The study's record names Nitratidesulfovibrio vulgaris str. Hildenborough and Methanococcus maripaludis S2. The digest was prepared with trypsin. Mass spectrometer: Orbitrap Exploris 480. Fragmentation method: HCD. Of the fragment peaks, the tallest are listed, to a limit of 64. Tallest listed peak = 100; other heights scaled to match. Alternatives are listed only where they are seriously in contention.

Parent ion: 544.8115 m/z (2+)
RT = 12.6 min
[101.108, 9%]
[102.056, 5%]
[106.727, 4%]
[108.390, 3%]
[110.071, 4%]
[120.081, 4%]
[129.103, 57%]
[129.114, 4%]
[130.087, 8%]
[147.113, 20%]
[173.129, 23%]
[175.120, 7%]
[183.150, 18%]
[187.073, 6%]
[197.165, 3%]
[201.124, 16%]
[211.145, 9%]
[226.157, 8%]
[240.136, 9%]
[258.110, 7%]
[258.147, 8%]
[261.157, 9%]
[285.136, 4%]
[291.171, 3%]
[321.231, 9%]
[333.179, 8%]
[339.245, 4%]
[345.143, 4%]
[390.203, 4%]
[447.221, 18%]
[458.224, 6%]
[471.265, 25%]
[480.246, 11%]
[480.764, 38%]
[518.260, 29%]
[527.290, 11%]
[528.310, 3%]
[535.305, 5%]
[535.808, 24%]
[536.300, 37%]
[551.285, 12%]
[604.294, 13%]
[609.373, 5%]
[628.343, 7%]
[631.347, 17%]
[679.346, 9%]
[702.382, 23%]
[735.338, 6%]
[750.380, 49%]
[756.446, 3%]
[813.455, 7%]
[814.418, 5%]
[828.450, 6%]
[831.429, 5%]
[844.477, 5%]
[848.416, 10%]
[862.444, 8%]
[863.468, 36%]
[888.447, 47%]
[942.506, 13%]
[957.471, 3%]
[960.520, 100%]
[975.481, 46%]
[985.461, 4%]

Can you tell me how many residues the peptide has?
The peptide has 10 residues.

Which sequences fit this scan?
1. KPIAQAFGEK | secure

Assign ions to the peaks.
960.520 (y9) | 129.103 (y1-H2O) | 750.380 (y7) | 480.764 (y9 2+) | 536.300 (precursor-NH3 2+) | 863.468 (y8) | 535.808 (precursor-H2O 2+) | 147.113 (y1) | 183.150 (int PI-CO) | 942.506 (b9) | 551.285 (y5) | 480.246 (y4) | 101.108 (a1) | 261.157 (b5-NH3 2+) | 321.231 (b3-H2O) | 211.145 (int PI) | 679.346 (y6) | 130.087 (y1-NH3) | 333.179 (y3) | 226.157 (b2) | 258.147 (y2-H2O) | 813.455 (b8) | 187.073 (int GE) | 609.373 (b6) | 102.056 (immonium E) | 120.081 (immonium F) | 339.245 (b3) | 756.446 (b7)

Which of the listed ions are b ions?
b2, b3, b6, b7, b8 and b9.

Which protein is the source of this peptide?
Conserved hypothetical archaeal protein (MMP0091, Q6M127, Methanococcus maripaludis), residues 37 to 46.